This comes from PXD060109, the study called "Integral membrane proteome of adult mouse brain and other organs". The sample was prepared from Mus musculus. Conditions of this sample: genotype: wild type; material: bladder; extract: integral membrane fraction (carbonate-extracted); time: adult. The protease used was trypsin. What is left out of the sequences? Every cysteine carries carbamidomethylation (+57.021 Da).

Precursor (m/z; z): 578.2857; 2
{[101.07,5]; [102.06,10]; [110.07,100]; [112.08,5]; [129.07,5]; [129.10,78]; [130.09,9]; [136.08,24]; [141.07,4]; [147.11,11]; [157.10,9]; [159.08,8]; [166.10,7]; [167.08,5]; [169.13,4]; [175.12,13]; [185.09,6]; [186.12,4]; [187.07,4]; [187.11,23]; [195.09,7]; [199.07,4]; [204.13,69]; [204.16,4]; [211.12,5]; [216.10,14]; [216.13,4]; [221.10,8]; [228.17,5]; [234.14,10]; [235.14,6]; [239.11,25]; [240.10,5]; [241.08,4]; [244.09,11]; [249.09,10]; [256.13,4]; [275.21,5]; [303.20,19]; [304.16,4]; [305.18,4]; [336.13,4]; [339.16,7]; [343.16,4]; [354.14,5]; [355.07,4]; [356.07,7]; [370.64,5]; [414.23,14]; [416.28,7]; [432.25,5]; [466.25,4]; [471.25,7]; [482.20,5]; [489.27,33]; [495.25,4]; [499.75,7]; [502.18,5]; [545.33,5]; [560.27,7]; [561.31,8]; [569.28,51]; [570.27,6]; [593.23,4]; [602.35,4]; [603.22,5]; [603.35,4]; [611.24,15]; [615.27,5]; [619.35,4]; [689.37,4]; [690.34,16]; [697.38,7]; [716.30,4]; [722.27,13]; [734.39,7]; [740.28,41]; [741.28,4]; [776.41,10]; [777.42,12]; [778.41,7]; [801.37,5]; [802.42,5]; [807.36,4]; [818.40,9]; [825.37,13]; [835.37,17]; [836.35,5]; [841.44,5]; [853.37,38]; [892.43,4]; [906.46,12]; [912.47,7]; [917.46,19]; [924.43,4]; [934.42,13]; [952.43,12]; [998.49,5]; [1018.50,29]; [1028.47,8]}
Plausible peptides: no peptide assigned